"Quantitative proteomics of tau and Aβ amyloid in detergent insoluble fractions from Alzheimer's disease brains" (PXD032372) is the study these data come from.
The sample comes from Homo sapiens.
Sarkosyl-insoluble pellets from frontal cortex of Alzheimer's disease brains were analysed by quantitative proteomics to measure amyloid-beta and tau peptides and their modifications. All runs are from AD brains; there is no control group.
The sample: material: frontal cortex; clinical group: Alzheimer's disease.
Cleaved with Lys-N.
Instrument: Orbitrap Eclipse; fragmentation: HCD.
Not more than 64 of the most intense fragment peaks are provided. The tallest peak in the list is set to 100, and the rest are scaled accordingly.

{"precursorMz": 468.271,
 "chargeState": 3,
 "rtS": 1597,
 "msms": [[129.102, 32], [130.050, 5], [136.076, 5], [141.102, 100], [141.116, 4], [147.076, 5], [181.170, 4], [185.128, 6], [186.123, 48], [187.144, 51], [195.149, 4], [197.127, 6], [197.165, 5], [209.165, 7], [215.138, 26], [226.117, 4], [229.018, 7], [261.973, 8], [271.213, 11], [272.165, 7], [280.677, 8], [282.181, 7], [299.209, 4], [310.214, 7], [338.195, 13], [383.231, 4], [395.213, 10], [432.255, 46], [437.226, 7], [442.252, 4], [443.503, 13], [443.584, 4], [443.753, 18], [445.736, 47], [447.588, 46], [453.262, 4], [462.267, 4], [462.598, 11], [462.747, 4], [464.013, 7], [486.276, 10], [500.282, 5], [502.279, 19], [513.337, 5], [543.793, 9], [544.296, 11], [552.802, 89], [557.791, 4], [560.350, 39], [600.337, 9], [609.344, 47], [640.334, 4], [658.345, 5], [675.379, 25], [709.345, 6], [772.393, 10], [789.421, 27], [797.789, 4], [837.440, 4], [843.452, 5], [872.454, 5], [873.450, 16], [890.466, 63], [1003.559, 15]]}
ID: [Carbamidomethyl]-KITITNDKGRLS (weak); else K[Carbamidomethyl]ITITNDKGRLS (weak)
Labelled peaks (best match): 141.10 is b2-H2O^2, 186.12 is b1, 187.14 is int(IT-CO), 197.13 is int(IT-H2O), 215.14 is int(IT), 271.21 is a2, 272.17 is y5-NH3^2, 280.68 is y5^2, 282.18 is b2-NH3, 299.21 is b2, 338.20 is y6^2, 383.23 is b3-NH3, 395.21 is y7^2, 432.26 is y4, 437.23 is y8-NH3^2, 445.74 is y8^2, 462.27 is precursor-H2O^3, 462.60 is precursor-NH3^3, 486.28 is b8^2, 502.28 is y9^2, 513.34 is b4, 543.79 is y10-H2O^2, 544.30 is y10-NH3^2, 552.80 is y10^2, 560.35 is y5, 600.34 is y11-H2O^2, 609.34 is y11^2, 658.35 is y6-NH3, 675.38 is y6, 772.39 is y7-NH3, 789.42 is y7, 843.45 is b7, 872.45 is y8-H2O, 873.45 is y8-NH3, 890.47 is y8, 1003.56 is y9